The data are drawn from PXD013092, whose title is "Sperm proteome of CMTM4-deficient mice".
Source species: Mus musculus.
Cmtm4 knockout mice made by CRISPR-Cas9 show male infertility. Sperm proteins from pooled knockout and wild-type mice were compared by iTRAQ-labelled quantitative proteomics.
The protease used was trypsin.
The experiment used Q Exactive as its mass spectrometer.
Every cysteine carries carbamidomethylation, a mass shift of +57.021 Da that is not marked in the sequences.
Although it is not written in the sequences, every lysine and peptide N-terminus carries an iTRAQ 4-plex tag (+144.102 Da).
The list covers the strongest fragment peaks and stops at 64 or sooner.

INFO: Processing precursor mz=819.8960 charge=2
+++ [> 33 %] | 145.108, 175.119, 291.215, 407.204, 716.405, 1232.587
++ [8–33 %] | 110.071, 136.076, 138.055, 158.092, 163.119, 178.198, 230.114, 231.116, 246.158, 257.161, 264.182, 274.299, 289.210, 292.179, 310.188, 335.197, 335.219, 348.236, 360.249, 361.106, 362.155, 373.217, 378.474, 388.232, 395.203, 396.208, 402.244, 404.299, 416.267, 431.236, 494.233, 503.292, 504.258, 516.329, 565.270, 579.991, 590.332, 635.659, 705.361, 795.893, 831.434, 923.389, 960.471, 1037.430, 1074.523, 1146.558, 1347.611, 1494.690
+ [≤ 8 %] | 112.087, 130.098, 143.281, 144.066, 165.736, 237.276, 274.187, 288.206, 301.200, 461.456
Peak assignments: y1+ 175.119; y2+ 274.187; y3+ 402.244; y4+ 503.292; y6+ 716.405; y7+ 831.434; y8+ 960.471; y9+ 1074.523; y11+ 1232.587; y12+ 1347.611; b1+ 292.179; b2+ 407.204; b3+ 494.233; b4+ 565.270; b7+ 923.389; b8+ 1037.430; y1-NH3+ 158.092; y2-NH3+ 257.161; a1+ 264.182; internal TQ 230.114; imm R-NH3 112.087; whole tag 145.108
Call: FN(deam)SANEDNVTQVR 0.99
Modifications: deamidation on N2 | Formula: C65[13C]3H107N20[15N]O26 | Calculated monoisotopic mass: 1637.7767 Da | Explained intensity: 53% | Cleavages seen: 12 of 12 | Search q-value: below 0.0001 | Organism: Mus musculus | Precursor neutral mass: 1637.777 Da | Residues whose order the peaks leave open: none